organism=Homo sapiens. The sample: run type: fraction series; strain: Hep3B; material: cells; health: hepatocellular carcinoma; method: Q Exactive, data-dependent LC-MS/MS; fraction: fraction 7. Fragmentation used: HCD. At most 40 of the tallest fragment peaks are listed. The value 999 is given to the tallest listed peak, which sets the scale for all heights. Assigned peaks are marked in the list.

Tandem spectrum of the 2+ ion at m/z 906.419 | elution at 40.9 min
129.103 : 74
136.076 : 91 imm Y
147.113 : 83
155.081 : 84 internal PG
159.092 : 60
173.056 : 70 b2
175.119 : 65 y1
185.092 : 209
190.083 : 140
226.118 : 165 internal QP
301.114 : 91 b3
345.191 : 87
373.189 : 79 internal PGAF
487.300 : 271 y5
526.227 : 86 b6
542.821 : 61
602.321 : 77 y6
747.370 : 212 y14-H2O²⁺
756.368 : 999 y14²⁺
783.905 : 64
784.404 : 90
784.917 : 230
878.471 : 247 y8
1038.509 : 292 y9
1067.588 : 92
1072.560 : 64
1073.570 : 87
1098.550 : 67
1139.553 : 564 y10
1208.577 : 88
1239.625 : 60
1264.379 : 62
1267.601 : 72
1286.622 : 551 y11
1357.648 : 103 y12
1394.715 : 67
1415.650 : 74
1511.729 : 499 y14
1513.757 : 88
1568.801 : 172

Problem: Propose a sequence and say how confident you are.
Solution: DGQPGAFTC(cam)YLDAGLAR (prob. 99%)

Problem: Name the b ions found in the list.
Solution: b2, b3 and b6.

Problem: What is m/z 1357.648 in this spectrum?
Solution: The identity of the m/z 1357.648 peak is y12: the last 12 residues (AFTCYLDAGLAR), charge 1+.